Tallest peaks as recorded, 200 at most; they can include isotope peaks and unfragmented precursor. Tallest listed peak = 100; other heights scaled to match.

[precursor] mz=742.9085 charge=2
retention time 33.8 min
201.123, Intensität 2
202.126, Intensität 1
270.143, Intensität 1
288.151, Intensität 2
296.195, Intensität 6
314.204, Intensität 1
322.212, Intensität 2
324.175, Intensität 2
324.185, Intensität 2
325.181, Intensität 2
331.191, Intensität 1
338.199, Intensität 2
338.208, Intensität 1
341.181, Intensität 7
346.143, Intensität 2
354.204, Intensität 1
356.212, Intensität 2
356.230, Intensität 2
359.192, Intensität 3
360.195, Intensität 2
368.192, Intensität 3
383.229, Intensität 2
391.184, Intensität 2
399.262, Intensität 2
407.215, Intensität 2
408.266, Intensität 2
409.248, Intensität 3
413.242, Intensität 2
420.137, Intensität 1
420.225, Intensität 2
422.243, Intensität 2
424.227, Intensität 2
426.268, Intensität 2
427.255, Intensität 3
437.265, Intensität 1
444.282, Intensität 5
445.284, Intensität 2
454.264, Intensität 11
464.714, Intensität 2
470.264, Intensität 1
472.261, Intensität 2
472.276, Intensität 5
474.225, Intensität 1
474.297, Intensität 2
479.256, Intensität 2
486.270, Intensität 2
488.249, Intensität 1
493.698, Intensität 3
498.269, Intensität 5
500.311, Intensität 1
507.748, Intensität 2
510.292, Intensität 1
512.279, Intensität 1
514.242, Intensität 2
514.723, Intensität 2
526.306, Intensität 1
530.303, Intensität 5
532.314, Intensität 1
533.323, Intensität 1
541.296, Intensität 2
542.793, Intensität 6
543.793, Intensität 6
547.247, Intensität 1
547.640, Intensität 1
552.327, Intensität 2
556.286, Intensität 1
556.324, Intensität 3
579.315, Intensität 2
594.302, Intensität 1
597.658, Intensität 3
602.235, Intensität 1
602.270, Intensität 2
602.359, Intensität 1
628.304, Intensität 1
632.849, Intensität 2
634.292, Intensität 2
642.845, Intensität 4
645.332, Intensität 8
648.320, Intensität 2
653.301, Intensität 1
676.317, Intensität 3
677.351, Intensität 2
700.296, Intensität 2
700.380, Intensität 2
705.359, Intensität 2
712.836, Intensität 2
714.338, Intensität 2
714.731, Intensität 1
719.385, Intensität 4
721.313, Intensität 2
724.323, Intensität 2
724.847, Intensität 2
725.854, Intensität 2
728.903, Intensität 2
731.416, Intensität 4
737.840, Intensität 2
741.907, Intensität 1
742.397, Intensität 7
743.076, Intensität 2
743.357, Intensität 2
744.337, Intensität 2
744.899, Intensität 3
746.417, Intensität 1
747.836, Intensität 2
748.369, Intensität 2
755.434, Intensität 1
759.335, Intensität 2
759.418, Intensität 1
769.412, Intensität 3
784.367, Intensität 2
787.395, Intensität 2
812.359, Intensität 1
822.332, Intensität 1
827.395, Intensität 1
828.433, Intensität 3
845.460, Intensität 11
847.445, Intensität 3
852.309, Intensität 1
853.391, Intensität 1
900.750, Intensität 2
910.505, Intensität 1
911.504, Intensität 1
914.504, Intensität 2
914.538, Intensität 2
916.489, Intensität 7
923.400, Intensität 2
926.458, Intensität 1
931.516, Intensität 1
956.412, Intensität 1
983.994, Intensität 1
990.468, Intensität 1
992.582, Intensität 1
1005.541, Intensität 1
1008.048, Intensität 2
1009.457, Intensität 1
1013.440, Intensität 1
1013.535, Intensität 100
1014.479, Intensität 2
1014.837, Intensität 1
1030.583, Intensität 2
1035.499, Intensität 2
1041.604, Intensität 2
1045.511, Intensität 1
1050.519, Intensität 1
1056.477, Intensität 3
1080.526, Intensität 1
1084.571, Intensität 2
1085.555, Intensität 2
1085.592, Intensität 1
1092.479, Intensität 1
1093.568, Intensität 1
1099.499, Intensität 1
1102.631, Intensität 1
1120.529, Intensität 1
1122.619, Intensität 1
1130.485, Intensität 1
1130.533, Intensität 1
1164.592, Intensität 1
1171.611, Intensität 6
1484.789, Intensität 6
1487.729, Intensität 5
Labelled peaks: 1013.535: y10, 454.264: b5-18, 845.460: y8, 645.332: y6, 341.181: int APAT, 916.489: y9, 296.195: b3-18, 542.793: y11^2, 1171.611: y12, 472.276: b5, 498.269: y10-18^2, 444.282: a5, 530.303: y5, 642.845: y13^2, 828.433: y8-17, 359.192: int SLSA, 1084.571: y11, 445.284: a5 13C, 201.123: b2, 677.351: y14-18^2, 383.229: b4-18, 314.204: b3, 270.143: int PAT, 628.304: y6-17
Candidate: LSLSAPATVDQAGVR
Confidence: very strong, 99%
Modifications: none
Chemical formula: C63H109N19O22
Intensity explained: 45%
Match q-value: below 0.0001
Protein: Conserved transmembrane protein (CCNA_02679, A0A0H3CCQ7)
Neutral mass: 1483.802 Da
Order not shown by the fragments: L1-S2, T8-V9, Q11-R15

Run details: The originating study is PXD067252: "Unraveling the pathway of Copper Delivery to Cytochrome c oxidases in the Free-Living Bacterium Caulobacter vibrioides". The origin of the sample is Caulobacter vibrioides NA1000. Recorded for this sample: strain: NA1000; material: whole cells. Enzyme used for proteolysis: trypsin. Which instrument? timsTOF Pro.